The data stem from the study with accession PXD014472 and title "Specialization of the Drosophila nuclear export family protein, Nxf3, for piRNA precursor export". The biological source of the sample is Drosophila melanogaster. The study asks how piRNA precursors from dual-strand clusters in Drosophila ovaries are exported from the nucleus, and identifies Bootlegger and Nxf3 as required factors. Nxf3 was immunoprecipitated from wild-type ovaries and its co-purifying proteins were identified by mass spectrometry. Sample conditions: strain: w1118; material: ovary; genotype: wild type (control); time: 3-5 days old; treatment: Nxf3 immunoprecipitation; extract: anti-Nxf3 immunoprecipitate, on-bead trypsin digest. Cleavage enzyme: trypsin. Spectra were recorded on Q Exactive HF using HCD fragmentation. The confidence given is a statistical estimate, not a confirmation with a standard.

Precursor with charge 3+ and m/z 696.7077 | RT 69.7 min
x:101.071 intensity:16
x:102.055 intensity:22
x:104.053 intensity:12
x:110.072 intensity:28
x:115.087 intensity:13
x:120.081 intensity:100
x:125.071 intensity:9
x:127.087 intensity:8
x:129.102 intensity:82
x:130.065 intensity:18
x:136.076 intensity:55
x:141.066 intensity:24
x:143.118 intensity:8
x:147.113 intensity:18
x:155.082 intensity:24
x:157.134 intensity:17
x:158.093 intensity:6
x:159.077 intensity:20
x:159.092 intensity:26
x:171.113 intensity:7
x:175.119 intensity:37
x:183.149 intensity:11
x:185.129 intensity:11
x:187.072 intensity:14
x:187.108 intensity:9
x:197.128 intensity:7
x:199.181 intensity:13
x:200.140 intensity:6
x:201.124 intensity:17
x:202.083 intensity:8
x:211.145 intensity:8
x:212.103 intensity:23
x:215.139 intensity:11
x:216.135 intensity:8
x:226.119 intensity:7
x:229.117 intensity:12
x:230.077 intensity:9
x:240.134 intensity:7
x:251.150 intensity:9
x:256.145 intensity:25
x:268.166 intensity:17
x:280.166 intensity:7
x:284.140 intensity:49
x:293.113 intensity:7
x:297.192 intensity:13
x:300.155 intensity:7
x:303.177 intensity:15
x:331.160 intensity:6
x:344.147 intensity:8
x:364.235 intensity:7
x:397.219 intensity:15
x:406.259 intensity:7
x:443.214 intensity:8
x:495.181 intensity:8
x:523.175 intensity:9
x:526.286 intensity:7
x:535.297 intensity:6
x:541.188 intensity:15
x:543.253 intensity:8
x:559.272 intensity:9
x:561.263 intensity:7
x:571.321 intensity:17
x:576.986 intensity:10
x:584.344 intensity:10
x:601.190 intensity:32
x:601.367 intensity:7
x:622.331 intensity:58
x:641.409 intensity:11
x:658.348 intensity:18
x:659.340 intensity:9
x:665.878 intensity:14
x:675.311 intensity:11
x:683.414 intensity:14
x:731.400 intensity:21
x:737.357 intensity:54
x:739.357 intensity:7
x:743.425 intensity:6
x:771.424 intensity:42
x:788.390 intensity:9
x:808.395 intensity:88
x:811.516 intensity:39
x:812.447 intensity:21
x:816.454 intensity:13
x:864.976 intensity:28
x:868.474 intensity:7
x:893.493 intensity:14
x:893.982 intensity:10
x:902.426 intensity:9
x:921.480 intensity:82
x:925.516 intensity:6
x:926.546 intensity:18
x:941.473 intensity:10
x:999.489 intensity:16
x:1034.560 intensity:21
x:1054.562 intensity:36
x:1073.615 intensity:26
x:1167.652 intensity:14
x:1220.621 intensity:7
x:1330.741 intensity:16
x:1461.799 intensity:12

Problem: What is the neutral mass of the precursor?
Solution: Evaluating 3 × (m/z − 1.00728) gives 2087.101 Da.

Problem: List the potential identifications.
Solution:
1. SKDVEVIPWIIADSNFVR (high, 99%)

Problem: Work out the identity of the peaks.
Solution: imm. E 102.055, imm. F 120.081, y1-NH3 158.093, imm. W 159.092, y1 175.119, b2 216.135, IAD internal 300.155, b3 331.160, DVE internal 344.147, DVEV internal 443.214, y4 535.297, b5 559.272, y5 622.331, b6 658.348, y6 737.357, a7 743.425, b7 771.424, y7 808.395, b8 868.474, y8 921.480, y9 1034.560, b9 1054.562, b10 1167.652

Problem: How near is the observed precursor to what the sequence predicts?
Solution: The theoretical m/z is 696.7090, which gives an error of -1.9 ppm.

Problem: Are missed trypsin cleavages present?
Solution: The count is 1, after K2.